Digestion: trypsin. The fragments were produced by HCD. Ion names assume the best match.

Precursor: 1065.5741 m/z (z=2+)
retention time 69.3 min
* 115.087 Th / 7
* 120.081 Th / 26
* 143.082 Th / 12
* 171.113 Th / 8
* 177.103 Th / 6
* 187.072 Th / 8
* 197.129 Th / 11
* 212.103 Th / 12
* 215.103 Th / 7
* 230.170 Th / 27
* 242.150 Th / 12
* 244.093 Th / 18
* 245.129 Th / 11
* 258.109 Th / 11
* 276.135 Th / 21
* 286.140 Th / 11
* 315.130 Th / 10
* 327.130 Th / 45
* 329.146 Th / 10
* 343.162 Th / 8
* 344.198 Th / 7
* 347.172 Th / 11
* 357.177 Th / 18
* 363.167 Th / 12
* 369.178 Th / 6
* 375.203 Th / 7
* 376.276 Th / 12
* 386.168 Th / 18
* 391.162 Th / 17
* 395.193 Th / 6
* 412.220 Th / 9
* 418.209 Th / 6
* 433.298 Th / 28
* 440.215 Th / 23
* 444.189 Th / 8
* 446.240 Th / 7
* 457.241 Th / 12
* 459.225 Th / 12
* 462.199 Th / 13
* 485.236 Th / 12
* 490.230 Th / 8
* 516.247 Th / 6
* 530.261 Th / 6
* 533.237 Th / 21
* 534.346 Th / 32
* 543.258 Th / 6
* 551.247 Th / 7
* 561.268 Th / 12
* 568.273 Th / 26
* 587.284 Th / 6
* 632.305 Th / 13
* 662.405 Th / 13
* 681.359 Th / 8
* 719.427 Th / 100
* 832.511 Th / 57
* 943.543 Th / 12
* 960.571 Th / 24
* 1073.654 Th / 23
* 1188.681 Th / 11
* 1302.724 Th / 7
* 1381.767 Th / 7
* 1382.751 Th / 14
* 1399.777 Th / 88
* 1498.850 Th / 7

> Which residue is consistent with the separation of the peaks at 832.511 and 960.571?
Gap 128.060: glutamine (Q), residue mass 128.059.

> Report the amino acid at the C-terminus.
Residue: lysine (K).

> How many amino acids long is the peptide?
The peptide has 19 residues.

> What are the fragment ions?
[(719.43, "y5"), (1399.78, "y11"), (832.51, "y6"), (327.13, "PND internal"), (534.35, "y3"), (433.30, "y2"), (230.17, "tag ion"), (120.08, "immonium F"), (568.27, "PNDLQ internal"), (960.57, "y7"), (1073.65, "y8"), (440.22, "PNDL internal"), (276.14, "AGF internal"), (244.09, "DAG internal"), (357.18, "b4"), (391.16, "DAGF internal"), (1382.75, "y11-NH3"), (662.41, "y4"), (632.31, "b7"), (457.24, "a6"), (242.15, "b3"), (485.24, "b6"), (376.28, "y1"), (143.08, "b2"), (212.10, "PN internal"), (943.54, "y7-NH3"), (1188.68, "y9"), (286.14, "AVD internal"), (197.13, "VP internal"), (681.36, "PNDLQI internal"), (343.16, "NDL internal"), (171.11, "AV internal"), (187.07, "DA internal"), (1498.85, "y12"), (215.10, "VD internal"), (344.20, "FVP internal"), (1381.77, "y11-H2O"), (1302.72, "y10"), (375.20, "AGFV internal"), (115.09, "a2")]

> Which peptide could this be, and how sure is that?
AAVDAGFVPNDLQIGQTGK[TMT6plex]
Match confidence: confident, 99%

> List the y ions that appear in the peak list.
y1, y2, y3, y4, y5, y6, y7, y8, y9, y10, y11 and y12.

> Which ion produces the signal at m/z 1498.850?
The ion observed at m/z 1498.850 is y12. It represents the last 12 residues (VPNDLQIGQTGK), charge 1+.

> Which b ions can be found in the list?
b2, b3, b4, b6 and b7.

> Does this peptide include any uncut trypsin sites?
No missed sites.